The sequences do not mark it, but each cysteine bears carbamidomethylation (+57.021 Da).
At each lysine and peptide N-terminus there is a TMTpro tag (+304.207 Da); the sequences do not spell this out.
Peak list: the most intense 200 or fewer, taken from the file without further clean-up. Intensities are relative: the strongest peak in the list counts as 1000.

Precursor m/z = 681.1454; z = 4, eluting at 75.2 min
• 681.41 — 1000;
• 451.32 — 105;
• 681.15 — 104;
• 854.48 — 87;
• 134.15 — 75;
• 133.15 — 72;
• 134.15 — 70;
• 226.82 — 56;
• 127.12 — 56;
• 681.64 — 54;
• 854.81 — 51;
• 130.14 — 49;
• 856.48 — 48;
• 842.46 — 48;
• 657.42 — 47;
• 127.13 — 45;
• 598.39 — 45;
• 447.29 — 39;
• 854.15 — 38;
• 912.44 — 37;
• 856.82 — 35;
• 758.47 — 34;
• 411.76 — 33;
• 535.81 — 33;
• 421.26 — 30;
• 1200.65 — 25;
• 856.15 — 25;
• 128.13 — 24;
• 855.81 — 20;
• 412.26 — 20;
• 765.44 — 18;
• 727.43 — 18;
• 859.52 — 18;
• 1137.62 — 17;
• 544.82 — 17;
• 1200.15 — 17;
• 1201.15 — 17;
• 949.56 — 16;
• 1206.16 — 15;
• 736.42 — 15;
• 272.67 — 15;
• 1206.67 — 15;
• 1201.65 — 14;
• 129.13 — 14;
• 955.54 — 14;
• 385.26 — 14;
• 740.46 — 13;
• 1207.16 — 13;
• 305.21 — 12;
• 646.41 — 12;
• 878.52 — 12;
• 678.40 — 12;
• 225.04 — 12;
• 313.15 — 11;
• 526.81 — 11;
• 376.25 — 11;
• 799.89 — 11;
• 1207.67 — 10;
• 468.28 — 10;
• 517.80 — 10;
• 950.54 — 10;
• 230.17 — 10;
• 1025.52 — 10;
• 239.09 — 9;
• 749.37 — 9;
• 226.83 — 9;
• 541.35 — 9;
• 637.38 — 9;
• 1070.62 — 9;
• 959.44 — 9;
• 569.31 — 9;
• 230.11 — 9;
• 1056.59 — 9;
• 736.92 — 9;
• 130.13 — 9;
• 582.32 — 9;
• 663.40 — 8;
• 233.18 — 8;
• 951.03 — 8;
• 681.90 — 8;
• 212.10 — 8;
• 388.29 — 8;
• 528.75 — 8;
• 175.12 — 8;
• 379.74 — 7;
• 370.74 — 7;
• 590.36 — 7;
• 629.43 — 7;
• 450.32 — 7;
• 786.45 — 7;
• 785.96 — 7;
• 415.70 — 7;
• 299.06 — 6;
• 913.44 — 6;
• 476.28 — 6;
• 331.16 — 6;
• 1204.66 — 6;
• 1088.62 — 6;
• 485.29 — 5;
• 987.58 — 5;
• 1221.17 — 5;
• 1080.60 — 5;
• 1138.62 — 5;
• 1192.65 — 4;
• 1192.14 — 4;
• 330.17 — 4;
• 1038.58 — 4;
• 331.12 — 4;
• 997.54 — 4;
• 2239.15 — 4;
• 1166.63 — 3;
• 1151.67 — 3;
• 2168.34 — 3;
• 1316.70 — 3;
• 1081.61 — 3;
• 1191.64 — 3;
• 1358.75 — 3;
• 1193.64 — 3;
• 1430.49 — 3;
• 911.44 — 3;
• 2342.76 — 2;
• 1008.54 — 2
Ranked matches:
- EIKEAYEVLTDSQKR | high, 90%
Modifications: only the fixed ones
Precursor error: -0.2 ppm
Intensity explained: 20%
Cleavages seen: 6 of 14
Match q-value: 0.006
Neutral mass: 2720.552 Da
Labelled peaks:
175.12  y1
411.76  y4^2
1038.58  y6
1151.67  y7
590.36  b5^2
736.42  b7^2
785.96  b8^2
950.54  b11^2
681.15  parent^4
305.21  intact tag
127.12  reporter ion
127.13  reporter ion
128.13  reporter ion
129.13  reporter ion
130.13  reporter ion
130.14  reporter ion
133.15  reporter ion
134.15  reporter ion
134.15  reporter ion
412.26  y4^2+i
736.92  b7^2+i
786.45  b8^2+i
Probably co-isolated: AAPLTTQTIDEFK (3+), giving b2 447.29, y1 451.32, y2 598.39, b4 657.42, y3 727.43, b5 758.47, y4 842.46, b6 859.52, y5 955.54, b7 987.58, y6 1056.59, b8 1088.62

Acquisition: The digestion used trypsin. Instrument for these spectra: Orbitrap Fusion Lumos.